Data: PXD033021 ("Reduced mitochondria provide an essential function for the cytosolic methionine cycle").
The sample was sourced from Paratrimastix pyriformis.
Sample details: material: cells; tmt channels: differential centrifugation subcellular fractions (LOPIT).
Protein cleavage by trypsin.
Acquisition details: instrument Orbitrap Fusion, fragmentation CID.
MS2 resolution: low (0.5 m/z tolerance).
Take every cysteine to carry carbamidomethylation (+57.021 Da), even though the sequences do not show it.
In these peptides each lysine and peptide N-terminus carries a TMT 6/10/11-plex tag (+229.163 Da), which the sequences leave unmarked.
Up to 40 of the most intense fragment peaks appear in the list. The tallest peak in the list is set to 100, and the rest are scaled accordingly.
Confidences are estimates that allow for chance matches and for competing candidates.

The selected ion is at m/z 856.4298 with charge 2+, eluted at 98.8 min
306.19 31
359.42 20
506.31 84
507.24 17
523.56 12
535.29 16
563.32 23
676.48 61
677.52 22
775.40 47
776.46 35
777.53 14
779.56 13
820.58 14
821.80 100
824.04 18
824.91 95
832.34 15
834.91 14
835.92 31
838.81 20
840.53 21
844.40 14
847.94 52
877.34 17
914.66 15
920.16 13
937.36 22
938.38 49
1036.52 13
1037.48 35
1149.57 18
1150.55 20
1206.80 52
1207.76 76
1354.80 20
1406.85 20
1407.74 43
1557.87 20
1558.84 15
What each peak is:
306.19,y2 +MR
506.31,y4 +AE
779.56,y7 +SAD
937.36,y9 +TG
1036.52,y10 +V
1149.57,y11 +L
359.42,b1 +E
563.32,b3 +GF
676.48,b4 +L
775.40,b5 +V
1206.80,b10
1406.85,b12 +AE
535.29,a3
507.24,y4 M+1
Proposed sequence: EGFLVTGSADAEMR
Reliability: high
Elemental formula: C70[13C]4H119N18[15N]O25S
Error: +0.0 ppm
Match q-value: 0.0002
Precursor neutral mass: 1710.845 Da